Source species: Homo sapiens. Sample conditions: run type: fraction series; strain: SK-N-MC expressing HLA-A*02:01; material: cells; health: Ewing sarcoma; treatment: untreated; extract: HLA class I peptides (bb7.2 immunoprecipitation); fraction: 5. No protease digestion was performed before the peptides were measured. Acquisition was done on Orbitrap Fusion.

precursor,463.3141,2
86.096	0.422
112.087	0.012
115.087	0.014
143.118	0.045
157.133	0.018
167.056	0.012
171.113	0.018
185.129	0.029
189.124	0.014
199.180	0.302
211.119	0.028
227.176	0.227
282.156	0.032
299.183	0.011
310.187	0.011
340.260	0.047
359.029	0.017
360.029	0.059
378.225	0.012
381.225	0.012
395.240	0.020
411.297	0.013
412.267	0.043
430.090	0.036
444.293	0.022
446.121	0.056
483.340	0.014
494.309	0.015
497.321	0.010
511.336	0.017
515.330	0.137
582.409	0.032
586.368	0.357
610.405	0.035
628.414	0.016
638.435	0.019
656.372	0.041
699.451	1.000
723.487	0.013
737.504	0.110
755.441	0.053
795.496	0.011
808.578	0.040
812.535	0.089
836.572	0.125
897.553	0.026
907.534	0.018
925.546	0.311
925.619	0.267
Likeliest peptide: LLLAARVVA - 0.99
Modifications: none; Theoretical neutral mass: 924.6120 Da; Bond coverage: 8 of 8; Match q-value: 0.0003; From protein: Torsin-1B (TOR1B, O14657); Stretches of unproven order: none
Ion assignments: 86.096 Imm-L/I, 112.087 Imm-R-NH3, 157.133 int(LA-CO), 171.113 y2-H2O, 185.129 int(LA), 189.124 y2, 199.180 a2, 227.176 b2, 299.183 int(AAR), 340.260 b3, 411.297 b4, 412.267 int(LAAR), 444.293 y4, 515.330 y5, 586.368 y6, 638.435 b6, 699.451 y7, 737.504 b7, 808.578 a8, 812.535 y8, 836.572 b8, 925.619 precursor